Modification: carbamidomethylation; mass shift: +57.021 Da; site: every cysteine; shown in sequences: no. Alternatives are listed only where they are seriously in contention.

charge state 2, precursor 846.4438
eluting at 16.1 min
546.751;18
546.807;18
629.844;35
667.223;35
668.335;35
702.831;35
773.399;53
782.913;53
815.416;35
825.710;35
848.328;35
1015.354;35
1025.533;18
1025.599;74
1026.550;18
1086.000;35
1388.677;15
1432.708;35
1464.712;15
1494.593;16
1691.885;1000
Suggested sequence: ARPDLDEKVNYMIK
Confidence in the match: fairly high
Chemical formula: C74H122N20O23S; Calculated monoisotopic mass: 1690.8712 Da; Precursor error: +1.1 ppm; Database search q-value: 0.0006; Neutral mass: 1690.873 Da; Stretches of unproven order: A1-R2, P3-D6, E7-M12
Marked peaks: 1464.712 y12 | 668.335 b6 | 1432.708 b12 | 773.399 b13(2+) +I | 1691.885 precursor

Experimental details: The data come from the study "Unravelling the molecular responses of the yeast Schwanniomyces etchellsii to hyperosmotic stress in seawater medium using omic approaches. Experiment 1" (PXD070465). Sample conditions: organism: Schwanniomyces etchellsii; strain: CECT 11406; material: yeast cells. Enzyme used for proteolysis: trypsin. These spectra were measured on TripleTOF 6600+.